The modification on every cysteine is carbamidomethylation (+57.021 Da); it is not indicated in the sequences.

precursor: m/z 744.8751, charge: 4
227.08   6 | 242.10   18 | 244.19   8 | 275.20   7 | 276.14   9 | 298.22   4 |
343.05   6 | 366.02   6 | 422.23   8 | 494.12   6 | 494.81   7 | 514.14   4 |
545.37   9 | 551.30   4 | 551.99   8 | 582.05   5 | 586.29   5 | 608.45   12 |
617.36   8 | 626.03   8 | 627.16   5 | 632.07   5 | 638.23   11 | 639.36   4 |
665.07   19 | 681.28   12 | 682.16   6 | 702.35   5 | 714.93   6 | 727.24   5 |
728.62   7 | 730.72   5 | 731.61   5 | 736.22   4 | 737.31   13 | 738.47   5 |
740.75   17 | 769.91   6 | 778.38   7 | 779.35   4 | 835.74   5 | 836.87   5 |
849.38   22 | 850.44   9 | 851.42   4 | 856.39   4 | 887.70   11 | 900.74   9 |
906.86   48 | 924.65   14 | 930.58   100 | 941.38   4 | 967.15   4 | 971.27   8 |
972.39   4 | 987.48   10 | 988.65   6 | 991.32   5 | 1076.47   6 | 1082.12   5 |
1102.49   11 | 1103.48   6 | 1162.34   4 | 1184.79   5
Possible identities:
- STAGDNRLGGDDFDQVIIDHLVSEFKK (firm, 99%)
Monoisotopic mass: 2975.4625 Da; Intensity explained: 57%; Protein match: Chaperone protein DnaK (dnaK, P17820)
Peak annotations:
mz,ion
242.10,b3-H2O
275.20,y2
276.14,y4^2
422.23,y3
551.30,y4
608.45,y10^2
638.23,y5
639.36,y5 M+1
665.07,y11^2
737.31,y6
738.47,y6 M+1
778.38,y13^2
849.38,y22^3
850.44,y7
851.42,y7 M+1
887.70,y23^3
906.86,y24^3
930.58,y25^3
967.15,y16^2
987.48,y8
988.65,y8 M+1
1102.49,y9
1103.48,y9 M+1

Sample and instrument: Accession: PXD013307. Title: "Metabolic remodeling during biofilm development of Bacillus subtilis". The sample originates from Bacillus subtilis subsp. subtilis NCIB 3610 = ATCC 6051 = DSM 10. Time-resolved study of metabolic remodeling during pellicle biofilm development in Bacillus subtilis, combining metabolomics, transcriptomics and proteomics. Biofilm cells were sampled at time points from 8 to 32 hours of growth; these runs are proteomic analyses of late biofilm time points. Experimental condition: strain: NCIB 3610; material: pellicle biofilm cells; time: 28 h. Digestion protease: trypsin. The fragmentation method was HCD. Fragment m/z values are accurate only to about 0.5.